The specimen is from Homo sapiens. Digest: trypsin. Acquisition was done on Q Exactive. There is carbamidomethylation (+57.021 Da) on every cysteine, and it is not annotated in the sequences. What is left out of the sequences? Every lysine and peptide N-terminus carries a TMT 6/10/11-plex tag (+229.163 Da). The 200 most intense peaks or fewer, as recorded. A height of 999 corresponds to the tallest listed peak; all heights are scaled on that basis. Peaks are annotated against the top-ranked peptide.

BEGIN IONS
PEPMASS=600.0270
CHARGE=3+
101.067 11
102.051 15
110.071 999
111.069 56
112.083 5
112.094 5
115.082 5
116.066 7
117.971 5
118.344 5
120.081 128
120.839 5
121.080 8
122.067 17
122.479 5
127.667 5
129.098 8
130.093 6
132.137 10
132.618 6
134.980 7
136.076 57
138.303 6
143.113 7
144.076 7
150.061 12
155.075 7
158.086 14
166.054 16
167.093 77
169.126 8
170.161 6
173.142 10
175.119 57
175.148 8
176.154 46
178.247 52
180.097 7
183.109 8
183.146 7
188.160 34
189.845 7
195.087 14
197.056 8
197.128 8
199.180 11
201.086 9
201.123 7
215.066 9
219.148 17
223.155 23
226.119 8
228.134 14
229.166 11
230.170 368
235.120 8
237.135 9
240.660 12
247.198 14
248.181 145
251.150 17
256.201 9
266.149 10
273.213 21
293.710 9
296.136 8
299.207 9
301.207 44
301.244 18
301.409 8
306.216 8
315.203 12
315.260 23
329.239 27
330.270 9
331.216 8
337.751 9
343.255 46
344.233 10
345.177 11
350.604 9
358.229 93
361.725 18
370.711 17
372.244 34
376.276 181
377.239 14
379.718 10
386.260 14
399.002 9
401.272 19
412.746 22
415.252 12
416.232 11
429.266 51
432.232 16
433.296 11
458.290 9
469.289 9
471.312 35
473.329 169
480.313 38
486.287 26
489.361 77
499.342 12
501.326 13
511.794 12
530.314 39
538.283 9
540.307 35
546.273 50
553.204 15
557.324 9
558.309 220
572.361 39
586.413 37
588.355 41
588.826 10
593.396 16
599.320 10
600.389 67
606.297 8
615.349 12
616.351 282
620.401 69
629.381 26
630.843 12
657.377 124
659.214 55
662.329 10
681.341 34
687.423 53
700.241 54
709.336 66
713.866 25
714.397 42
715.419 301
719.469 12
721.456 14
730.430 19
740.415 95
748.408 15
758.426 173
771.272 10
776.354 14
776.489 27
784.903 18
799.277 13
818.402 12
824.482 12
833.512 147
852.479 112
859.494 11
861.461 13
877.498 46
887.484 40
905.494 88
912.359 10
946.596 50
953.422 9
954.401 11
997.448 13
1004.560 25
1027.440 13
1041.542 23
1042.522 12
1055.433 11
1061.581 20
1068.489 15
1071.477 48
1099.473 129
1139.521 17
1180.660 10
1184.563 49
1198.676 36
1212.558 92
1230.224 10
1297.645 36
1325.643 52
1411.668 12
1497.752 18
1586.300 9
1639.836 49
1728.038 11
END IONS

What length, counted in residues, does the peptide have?
Length: 13 residues.

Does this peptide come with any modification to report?
Modifications to report: none.

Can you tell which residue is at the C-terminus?
Lysine [K].

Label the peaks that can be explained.
y1 +K: 376.28
y2 +L: 489.36
y3 +M: 620.40
y4 +V: 719.47
y5 +G: 776.49
y6 +G: 833.51
y7 +I: 946.60
b1 +V: 329.24
b4 +TGE: 616.35
b5 +V: 715.42
b6 +H: 852.48
b8^2 +IG: 511.79
b9^2 +G: 540.31
a1: 301.24
a4: 588.36
a5: 687.42
a6: 824.48
internal IGG: 228.13
imm. H: 110.07
tag ion: 230.17

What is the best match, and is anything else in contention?
VTGEVHIGGVMLK
ID confidence: firm

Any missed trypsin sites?
No missed cleavages.

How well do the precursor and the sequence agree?
From the calculated m/z, 600.0269, an error of +0.2 ppm follows.